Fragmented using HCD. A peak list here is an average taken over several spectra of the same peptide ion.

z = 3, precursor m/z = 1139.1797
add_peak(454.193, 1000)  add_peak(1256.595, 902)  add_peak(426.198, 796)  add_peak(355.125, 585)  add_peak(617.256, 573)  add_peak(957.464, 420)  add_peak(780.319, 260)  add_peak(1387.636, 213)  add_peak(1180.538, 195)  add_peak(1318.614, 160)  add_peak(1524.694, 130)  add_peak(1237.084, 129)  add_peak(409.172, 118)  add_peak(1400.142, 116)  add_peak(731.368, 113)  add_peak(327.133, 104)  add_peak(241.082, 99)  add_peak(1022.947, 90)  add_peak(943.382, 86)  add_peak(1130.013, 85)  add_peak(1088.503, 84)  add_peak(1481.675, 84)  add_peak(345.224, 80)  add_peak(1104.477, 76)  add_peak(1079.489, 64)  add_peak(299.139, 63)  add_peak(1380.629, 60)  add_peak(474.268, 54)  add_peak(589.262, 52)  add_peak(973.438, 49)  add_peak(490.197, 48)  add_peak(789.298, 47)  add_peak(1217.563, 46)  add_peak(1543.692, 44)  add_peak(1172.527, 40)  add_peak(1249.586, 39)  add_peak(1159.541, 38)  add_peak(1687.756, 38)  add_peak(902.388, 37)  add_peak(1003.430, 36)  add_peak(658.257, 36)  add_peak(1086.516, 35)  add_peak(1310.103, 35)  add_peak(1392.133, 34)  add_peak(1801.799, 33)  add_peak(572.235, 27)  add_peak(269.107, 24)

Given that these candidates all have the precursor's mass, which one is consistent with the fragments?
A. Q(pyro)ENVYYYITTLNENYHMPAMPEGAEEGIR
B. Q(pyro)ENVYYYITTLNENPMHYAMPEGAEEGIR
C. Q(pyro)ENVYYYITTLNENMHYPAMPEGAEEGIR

Answer: A

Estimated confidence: 99%
Marked peaks: y3 at 345.224, y4 at 474.268, y7 at 731.368, y9 at 957.464, y10 at 1088.503, y11 at 1159.541, y12 at 1256.595, y13 at 1387.636, y14 at 1524.694, y15 at 1687.756, y16 at 1801.799, y18^2 at 1022.947, y19^2 at 1079.489, y20^2 at 1130.013, y21^2 at 1180.538, y22^2 at 1237.084, y23^2 at 1318.614, y24^2 at 1400.142, y25^2 at 1481.675, b2 at 241.082, b3 at 355.125, b4 at 454.193, b5 at 617.256, b6 at 780.319, b7 at 943.382, y23-17^2 at 1310.103, a3 at 327.133, a4 at 426.198, a5 at 589.262, int. HM at 269.107, int. YYY at 490.197